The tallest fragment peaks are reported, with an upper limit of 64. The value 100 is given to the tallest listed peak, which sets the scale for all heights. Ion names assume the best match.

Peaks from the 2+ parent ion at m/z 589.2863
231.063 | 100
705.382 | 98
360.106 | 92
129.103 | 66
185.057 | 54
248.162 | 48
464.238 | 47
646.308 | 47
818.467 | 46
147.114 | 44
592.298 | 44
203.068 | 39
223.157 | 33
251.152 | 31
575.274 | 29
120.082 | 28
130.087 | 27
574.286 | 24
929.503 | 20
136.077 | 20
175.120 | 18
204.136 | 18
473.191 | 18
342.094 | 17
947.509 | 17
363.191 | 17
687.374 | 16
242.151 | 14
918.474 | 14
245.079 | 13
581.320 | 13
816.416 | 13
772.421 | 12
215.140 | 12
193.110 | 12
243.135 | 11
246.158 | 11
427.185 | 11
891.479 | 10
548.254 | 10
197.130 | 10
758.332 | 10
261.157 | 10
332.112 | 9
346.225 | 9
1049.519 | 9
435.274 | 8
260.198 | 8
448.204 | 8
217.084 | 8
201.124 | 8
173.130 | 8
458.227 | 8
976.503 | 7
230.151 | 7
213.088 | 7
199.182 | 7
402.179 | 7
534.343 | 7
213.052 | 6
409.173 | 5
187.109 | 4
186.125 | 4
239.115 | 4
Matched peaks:
- 231.063: b2
- 705.382: y6
- 360.106: b3
- 129.103: y1-H2O
- 248.162: y2
- 464.238: y4
- 818.467: y7
- 147.114: y1
- 592.298: y5
- 203.068: a2
- 575.274: y5-NH3
- 130.087: y1-NH3
- 574.286: y5-H2O
- 929.503: y8-H2O
- 473.191: b4
- 342.094: b3-H2O
- 947.509: y8
- 363.191: y3
- 687.374: y6-H2O
- 242.151: int LQ
- 245.079: int DE
- 215.140: int EL-CO
- 243.135: int EL
- 332.112: a3
- 217.084: int TD
- 458.227: int LQTD
- 230.151: y2-H2O
- 213.052: b2-H2O
Ranking:
1. DDELLQTDTK (99%)
Molecular formula: C48H80N12O22
Mass error: +6.0 ppm
Share of listed intensity explained: 64%
Backbone bonds with an ion: 8 of 9
Precursor neutral mass: 1176.558 Da
Order not fixed by the main ion series: none

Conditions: The sample is from Arabidopsis thaliana. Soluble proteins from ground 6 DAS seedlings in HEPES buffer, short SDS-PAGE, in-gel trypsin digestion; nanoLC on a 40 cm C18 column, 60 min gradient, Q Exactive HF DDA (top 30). Sample conditions: strain: Col-0; genotype: wild type; material: seedlings (cotyledons); treatment: lincomycin; time: 6 days after sowing; extract: soluble protein fraction. Digest: trypsin.